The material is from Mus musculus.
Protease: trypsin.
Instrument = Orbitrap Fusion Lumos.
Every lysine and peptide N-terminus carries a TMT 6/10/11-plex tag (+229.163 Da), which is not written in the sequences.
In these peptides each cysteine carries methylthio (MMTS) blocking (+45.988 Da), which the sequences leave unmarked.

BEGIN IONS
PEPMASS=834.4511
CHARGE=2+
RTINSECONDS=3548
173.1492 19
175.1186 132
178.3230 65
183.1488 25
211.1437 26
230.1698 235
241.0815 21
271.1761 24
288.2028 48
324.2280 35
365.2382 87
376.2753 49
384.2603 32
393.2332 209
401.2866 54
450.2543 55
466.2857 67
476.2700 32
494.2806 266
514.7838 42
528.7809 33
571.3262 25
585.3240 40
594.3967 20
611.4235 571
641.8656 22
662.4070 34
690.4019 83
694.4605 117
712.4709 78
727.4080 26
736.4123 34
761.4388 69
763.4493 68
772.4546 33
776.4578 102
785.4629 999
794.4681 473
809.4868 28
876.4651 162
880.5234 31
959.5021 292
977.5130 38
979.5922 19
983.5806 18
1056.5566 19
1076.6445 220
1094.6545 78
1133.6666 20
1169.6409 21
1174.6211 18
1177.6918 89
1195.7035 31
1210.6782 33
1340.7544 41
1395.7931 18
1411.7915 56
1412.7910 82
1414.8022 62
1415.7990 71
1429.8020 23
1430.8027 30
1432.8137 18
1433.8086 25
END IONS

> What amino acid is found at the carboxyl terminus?
Residue: arginine (R).

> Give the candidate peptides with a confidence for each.
YTPVADT(+79.97)PILIR (99%)

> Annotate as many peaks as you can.
175.1186: y(1)+, 183.1488: internal-PI-CO, 211.1437: internal-PI, 230.1698: intact tag, 271.1761: y(2)-NH3+, 288.2028: y(2)+, 324.2280: internal-PIL, 365.2382: a(1)+, 384.2603: y(3)-NH3+, 393.2332: b(1)+, 401.2866: y(3)+, 466.2857: a(2)+, 476.2700: b(2)-H2O+, 494.2806: b(2)+, 594.3967: y(5)-NH3+, 611.4235: y(5)+, 662.4070: a(4)+, 690.4019: b(4)+, 694.4605: y(6)-H3PO4+, 761.4388: b(5)+, 785.4629: precursor-H3PO4++, 809.4868: y(7)-H3PO4+, 876.4651: b(6)+, 880.5234: y(8)-H3PO4+, 959.5021: b(7)-H3PO4+, 979.5922: y(9)-H3PO4+, 1056.5566: b(8)-H3PO4+, 1076.6445: y(10)-H3PO4+, 1169.6409: b(9)-H3PO4+, 1174.6211: y(10)+, 1177.6918: y(11)-H3PO4+

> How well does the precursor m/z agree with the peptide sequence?
Expected m/z 834.4522; deviation -1.3 ppm.